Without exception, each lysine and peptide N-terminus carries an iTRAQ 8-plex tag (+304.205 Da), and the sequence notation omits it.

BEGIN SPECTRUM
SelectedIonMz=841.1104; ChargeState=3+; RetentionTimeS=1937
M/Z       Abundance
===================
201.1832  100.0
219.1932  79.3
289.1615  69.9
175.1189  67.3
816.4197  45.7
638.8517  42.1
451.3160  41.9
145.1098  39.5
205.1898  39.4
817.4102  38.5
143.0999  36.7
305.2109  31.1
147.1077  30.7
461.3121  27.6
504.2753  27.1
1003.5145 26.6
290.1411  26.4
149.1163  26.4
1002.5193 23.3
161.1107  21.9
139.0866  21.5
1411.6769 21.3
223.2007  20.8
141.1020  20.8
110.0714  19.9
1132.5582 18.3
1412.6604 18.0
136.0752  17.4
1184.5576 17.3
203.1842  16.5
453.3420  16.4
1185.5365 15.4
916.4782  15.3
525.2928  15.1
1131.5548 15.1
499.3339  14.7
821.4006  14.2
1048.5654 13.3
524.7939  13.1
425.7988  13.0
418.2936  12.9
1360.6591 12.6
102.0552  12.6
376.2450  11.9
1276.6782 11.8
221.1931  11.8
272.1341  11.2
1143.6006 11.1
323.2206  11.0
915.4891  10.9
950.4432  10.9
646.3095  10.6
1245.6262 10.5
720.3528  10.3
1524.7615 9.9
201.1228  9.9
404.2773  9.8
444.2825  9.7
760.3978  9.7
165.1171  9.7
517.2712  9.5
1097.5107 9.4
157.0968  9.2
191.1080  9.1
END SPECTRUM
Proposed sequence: unassigned
Observed mass: 2520.309 Da

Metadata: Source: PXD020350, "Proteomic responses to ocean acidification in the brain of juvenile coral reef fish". The sample under study is from Acanthochromis polyacanthus. The sample: material: whole brain; time: juvenile, 5 weeks old; extract: protein, tryptic peptides, SCX fractionated; mixed channels: control and elevated CO2 (short-term, long-term, inter-generational) for sensitive and tolerant parental phenotypes. Proteins were cut into peptides with trypsin. Measurements were performed with Q Exactive HF as the instrument.